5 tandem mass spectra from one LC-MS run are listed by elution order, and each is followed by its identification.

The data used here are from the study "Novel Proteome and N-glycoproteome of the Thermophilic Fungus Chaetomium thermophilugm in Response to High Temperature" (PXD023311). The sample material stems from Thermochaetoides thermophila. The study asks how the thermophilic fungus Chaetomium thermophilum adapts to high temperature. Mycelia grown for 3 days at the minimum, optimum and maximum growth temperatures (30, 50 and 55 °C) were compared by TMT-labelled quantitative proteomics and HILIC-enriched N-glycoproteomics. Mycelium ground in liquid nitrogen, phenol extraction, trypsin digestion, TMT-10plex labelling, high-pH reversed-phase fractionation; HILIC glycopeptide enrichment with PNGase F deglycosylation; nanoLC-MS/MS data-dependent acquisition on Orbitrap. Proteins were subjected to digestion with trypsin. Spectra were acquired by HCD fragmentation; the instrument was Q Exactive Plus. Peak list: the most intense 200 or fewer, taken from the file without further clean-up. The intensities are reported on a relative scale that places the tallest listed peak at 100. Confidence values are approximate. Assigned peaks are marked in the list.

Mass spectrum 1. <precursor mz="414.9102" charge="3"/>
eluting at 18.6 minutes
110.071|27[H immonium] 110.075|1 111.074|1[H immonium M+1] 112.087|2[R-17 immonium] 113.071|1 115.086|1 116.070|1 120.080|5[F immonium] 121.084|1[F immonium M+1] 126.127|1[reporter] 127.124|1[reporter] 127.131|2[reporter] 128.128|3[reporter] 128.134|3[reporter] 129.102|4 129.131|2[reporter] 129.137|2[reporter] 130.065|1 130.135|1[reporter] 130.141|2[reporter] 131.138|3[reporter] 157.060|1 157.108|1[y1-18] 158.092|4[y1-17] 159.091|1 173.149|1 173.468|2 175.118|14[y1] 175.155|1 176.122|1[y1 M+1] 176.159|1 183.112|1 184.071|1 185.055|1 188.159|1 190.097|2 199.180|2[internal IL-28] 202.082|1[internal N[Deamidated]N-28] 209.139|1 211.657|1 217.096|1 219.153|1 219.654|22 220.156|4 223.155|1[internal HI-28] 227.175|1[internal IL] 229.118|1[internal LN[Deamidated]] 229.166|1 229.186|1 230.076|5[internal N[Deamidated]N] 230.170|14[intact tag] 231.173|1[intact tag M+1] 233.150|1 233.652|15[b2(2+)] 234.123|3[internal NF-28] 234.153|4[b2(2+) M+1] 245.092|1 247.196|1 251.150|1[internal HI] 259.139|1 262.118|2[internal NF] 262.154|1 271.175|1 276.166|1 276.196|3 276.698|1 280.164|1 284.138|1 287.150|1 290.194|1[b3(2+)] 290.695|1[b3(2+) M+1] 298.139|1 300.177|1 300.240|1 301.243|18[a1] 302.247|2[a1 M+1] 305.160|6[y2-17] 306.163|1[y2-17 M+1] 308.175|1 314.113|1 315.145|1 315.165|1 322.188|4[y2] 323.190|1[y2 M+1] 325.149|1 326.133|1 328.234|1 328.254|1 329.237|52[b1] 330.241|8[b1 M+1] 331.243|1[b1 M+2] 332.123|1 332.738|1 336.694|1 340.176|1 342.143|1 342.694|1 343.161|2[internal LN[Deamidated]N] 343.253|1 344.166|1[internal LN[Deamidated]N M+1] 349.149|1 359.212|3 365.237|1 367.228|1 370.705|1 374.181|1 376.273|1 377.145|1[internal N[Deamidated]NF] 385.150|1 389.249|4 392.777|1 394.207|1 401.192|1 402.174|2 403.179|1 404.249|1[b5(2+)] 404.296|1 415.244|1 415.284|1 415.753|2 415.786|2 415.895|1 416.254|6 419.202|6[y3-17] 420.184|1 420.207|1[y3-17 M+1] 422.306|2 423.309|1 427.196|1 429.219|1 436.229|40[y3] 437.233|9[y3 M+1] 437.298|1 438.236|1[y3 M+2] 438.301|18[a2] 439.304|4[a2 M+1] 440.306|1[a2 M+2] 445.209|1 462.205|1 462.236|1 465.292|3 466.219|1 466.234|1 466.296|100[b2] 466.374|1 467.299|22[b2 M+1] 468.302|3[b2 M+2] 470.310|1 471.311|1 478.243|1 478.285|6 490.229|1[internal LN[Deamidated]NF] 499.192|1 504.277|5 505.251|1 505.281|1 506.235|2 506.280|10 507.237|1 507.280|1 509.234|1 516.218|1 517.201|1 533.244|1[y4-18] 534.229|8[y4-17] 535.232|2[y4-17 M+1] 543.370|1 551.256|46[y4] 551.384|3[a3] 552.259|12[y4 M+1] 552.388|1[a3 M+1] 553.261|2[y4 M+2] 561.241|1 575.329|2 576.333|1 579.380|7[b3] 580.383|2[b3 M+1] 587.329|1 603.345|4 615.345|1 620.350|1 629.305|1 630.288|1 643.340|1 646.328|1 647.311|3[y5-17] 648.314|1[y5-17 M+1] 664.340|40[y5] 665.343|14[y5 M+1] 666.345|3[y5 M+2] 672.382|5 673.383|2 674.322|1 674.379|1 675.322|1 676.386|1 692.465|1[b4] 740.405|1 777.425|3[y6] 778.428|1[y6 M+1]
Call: [TMT6plex]-VHILN[Deamidated]NFR - firm, 99%
Mods: a TMT 6/10/11-plex tag on the N-terminus and deamidation on N5 | Explained intensity: 78% | Protein: Thiosulfate sulfurtransferase-like protein (CTHT_0048050, G0SAW7)

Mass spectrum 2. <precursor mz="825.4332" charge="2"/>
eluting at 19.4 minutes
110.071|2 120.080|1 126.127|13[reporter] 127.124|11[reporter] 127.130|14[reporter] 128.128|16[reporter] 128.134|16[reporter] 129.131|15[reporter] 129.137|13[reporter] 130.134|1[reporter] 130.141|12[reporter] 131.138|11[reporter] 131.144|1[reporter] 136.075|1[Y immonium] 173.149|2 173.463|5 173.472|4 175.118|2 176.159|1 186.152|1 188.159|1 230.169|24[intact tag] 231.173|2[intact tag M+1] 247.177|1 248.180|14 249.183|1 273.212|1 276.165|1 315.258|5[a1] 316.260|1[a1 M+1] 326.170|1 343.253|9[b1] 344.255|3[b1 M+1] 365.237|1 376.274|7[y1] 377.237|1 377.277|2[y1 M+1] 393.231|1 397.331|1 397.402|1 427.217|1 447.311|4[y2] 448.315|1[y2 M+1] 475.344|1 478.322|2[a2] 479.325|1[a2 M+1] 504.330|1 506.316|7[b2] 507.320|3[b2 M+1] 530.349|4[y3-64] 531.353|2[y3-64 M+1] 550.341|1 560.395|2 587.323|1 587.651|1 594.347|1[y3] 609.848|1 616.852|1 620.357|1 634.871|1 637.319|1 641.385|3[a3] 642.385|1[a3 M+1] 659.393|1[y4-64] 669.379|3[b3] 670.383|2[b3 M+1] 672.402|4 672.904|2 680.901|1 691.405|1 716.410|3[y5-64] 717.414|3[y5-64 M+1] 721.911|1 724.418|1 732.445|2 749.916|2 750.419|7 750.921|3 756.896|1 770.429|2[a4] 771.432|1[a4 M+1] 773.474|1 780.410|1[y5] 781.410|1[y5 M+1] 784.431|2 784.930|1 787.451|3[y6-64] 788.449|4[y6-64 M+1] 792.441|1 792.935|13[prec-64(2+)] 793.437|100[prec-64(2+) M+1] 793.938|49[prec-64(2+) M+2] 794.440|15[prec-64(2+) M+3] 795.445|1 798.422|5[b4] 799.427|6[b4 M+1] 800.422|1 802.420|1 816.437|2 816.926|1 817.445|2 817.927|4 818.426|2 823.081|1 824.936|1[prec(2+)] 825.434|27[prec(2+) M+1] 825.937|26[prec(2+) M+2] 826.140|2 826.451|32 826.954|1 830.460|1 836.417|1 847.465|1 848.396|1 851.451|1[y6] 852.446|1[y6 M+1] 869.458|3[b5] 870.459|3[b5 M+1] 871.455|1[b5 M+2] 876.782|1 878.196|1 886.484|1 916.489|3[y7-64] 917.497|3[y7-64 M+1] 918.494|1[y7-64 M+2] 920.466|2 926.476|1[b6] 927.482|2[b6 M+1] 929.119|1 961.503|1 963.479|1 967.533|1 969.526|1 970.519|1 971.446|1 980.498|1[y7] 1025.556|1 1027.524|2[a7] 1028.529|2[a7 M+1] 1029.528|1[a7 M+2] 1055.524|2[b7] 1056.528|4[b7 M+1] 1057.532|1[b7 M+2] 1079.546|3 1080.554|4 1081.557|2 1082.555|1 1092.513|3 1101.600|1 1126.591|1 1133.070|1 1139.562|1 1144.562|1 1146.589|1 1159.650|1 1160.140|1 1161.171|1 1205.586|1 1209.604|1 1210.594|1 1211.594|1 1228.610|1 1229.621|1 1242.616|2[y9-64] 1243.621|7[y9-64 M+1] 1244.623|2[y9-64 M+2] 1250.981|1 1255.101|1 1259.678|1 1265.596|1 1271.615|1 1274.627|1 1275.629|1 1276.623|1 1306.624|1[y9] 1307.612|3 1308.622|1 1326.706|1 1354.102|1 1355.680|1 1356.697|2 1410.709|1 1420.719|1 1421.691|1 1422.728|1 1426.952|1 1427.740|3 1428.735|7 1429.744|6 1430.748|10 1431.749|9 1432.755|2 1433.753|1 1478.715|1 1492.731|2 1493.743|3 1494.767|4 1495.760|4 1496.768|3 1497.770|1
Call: [TMT6plex]-LYYEAGEM[Oxidation]AK[TMT6plex] with an M+1 precursor - good, 90%
Mods: a TMT 6/10/11-plex tag on the N-terminus, oxidation on M8 and a TMT 6/10/11-plex tag on K10 | Explained intensity: 67% | Protein: Dihydrolipoamide acetyltransferase component of pyruvate dehydrogenase complex (CTHT_0009610, G0S0D3)

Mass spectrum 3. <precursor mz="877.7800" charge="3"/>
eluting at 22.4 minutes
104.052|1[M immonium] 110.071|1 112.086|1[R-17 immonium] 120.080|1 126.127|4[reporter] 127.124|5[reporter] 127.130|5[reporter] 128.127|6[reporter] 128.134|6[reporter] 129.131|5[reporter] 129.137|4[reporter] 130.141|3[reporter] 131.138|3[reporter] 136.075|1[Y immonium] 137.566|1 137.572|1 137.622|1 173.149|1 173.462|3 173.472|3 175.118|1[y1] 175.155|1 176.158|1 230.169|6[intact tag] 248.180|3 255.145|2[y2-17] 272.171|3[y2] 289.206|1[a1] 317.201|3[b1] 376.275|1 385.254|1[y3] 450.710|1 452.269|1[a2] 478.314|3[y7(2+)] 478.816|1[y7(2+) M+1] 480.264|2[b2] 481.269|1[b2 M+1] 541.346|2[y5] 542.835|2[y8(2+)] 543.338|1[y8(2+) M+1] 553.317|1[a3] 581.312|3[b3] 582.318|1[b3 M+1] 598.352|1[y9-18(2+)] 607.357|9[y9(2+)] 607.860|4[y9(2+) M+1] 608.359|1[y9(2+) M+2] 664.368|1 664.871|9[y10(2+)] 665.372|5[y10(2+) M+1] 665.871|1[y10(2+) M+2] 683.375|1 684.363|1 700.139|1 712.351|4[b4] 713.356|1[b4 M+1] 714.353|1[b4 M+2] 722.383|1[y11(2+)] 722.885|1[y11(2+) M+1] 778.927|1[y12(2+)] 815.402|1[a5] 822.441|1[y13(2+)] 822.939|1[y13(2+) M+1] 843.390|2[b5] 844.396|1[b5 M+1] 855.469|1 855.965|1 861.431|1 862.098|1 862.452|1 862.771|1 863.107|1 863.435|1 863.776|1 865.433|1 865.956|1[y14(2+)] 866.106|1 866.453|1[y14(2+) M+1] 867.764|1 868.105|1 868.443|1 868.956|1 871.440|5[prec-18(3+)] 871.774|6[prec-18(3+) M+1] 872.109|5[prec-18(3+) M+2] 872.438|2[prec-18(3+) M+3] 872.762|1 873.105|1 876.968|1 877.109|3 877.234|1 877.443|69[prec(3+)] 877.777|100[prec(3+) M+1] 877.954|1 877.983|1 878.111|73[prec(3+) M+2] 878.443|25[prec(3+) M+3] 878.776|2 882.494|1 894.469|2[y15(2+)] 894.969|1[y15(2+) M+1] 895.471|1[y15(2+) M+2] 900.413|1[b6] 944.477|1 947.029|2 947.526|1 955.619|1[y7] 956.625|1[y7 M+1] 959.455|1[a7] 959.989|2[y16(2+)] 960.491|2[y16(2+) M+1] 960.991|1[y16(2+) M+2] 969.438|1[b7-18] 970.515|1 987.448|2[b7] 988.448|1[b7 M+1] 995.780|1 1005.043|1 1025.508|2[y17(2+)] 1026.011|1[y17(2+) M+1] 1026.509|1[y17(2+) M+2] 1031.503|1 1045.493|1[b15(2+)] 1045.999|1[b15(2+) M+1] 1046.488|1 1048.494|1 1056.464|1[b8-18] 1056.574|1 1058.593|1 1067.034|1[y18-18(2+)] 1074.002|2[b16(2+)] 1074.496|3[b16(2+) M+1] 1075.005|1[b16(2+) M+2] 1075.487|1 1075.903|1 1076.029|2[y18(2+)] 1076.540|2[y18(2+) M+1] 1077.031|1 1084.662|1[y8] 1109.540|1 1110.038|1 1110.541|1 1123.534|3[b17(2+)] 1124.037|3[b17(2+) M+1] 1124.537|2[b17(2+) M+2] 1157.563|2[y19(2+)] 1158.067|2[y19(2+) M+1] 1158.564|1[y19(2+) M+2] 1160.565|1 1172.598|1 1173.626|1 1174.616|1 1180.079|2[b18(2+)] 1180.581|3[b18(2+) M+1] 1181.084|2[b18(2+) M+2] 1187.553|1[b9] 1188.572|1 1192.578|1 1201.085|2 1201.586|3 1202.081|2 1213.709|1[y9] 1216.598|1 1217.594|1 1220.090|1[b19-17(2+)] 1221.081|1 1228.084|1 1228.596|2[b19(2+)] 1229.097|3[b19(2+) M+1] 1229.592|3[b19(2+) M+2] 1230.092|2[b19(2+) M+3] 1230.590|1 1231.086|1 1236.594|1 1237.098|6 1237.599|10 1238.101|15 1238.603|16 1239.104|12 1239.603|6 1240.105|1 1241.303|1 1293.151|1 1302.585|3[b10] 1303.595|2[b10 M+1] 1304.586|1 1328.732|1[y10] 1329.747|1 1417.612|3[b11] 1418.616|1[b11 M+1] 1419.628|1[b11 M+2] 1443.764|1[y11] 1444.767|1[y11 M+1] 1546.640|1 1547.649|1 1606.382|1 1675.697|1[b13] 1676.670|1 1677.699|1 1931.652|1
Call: [TMT6plex]-SYTMMGSSIDDEEGK[TMT6plex]GVIPR with an M+1 precursor - firm, 99%
Mods: a TMT 6/10/11-plex tag on the N-terminus and a TMT 6/10/11-plex tag on K15 | Explained intensity: 78% | Protein: Kinesin-like protein (CTHT_0034320, G0S663)

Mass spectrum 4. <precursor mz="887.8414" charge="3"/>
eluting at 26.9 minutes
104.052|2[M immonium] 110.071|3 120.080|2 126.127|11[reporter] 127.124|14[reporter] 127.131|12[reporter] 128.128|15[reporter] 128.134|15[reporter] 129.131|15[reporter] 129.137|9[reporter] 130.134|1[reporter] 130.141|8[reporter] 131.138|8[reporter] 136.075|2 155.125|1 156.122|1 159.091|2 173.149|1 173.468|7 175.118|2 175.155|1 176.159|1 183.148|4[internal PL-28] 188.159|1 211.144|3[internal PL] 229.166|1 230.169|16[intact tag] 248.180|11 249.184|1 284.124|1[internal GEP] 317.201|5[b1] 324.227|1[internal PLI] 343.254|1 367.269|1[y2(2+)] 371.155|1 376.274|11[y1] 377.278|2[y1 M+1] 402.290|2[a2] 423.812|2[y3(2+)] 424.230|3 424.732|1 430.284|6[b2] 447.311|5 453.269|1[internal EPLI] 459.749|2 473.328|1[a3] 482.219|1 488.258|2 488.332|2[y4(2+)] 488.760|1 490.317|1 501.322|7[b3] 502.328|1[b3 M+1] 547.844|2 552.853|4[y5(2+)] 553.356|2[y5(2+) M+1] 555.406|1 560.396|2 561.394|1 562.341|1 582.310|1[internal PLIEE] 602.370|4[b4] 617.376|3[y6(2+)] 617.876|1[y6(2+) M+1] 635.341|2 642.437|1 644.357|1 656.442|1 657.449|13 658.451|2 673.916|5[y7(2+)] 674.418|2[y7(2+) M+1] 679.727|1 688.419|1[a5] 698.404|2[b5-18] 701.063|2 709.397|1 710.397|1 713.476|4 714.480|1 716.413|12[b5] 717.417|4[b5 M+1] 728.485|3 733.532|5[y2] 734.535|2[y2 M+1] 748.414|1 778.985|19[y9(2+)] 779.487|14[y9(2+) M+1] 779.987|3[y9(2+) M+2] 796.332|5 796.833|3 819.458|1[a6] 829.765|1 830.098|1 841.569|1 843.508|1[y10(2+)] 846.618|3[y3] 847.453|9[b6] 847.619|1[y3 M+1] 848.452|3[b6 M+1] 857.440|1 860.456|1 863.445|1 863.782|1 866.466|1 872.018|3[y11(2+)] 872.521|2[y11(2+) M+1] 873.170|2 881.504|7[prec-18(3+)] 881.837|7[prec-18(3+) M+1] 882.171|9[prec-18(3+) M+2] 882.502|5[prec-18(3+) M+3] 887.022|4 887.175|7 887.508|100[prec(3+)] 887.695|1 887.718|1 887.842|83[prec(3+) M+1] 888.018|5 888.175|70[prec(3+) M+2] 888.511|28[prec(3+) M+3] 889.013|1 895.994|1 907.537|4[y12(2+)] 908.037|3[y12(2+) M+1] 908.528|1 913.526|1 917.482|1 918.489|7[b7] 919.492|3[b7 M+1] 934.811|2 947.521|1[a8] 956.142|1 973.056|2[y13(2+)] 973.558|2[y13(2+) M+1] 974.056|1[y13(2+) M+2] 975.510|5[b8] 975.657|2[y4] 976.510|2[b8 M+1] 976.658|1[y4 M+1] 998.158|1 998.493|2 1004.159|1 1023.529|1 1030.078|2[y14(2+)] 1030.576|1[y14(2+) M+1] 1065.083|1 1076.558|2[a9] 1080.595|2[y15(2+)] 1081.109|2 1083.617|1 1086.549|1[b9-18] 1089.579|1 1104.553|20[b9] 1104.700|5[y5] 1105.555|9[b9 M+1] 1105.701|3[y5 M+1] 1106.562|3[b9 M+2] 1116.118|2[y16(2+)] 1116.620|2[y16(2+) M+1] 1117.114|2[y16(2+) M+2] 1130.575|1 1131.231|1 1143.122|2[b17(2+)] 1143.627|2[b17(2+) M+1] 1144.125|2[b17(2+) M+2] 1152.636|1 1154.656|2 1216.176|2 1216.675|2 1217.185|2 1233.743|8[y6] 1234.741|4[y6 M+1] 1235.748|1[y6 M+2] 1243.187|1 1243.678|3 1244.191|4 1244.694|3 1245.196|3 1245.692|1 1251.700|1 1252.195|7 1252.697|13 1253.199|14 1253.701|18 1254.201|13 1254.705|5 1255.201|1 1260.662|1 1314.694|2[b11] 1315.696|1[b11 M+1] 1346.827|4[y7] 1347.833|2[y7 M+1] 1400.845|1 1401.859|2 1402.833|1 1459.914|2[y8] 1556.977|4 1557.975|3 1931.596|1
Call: [TMT6plex]-SLATNMAGEPLIEEEIK[TMT6plex]K[TMT6plex] with an M+1 precursor - firm, 99%
Mods: a TMT 6/10/11-plex tag on the N-terminus, a TMT 6/10/11-plex tag on K17 and a TMT 6/10/11-plex tag on K18 | Explained intensity: 73% | Protein: Altered inheritance of mitochondria protein 21 (CTHT_0042770, G0SAM1)

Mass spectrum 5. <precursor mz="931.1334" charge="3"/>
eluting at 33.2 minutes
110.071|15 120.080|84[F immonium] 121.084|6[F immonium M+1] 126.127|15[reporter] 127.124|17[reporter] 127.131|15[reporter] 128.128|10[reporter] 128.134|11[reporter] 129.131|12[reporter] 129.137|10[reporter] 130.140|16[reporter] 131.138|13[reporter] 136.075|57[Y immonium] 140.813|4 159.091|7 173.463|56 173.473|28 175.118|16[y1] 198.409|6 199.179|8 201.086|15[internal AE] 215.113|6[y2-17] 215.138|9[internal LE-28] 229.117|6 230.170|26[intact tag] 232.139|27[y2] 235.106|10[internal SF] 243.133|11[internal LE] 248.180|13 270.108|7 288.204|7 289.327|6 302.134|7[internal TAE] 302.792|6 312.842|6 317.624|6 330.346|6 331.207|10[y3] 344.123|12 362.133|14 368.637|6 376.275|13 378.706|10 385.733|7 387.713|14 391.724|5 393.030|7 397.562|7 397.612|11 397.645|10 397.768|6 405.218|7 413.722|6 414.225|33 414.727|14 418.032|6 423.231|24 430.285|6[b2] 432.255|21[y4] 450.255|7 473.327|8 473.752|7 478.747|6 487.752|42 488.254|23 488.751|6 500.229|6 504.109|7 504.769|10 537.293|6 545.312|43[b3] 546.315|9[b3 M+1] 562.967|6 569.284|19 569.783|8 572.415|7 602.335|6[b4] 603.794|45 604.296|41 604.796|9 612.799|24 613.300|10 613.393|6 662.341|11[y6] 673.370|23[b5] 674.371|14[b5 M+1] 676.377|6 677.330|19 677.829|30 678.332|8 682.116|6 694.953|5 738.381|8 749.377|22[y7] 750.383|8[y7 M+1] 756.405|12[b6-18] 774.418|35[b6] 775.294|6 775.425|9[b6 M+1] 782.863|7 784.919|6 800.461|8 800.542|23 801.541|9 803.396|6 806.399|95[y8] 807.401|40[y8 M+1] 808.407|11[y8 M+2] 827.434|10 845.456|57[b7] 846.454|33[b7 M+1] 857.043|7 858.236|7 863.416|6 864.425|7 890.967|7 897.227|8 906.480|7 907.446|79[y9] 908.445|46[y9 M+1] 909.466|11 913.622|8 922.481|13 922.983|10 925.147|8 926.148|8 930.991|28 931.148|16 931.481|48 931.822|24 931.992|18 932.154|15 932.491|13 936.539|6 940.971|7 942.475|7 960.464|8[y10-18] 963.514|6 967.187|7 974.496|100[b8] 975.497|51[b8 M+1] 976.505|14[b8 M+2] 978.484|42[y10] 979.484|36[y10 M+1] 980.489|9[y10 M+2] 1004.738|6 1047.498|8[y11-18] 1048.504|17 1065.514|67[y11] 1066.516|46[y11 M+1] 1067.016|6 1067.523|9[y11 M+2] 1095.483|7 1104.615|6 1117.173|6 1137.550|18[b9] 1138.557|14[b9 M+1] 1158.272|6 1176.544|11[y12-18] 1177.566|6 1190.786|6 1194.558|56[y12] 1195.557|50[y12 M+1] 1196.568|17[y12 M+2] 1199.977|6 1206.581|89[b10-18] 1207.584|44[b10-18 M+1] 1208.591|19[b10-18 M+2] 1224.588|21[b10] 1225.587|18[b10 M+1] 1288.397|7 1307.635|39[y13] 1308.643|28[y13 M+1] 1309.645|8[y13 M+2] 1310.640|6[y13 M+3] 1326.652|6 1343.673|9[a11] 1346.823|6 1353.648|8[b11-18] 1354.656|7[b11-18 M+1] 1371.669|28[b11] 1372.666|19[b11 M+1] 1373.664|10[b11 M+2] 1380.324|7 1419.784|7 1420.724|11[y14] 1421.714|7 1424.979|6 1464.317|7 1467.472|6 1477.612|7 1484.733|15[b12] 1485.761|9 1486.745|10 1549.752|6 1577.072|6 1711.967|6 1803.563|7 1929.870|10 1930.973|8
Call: [TMT6plex]-LSN[Deamidated]GATAEYSFLLESATGSTETVGR - good, 95%
Mods: a TMT 6/10/11-plex tag on the N-terminus and deamidation on N3 | Explained intensity: 58% | Protein: Anthranilate synthase component I-like protein (CTHT_0045450, G0S9D5)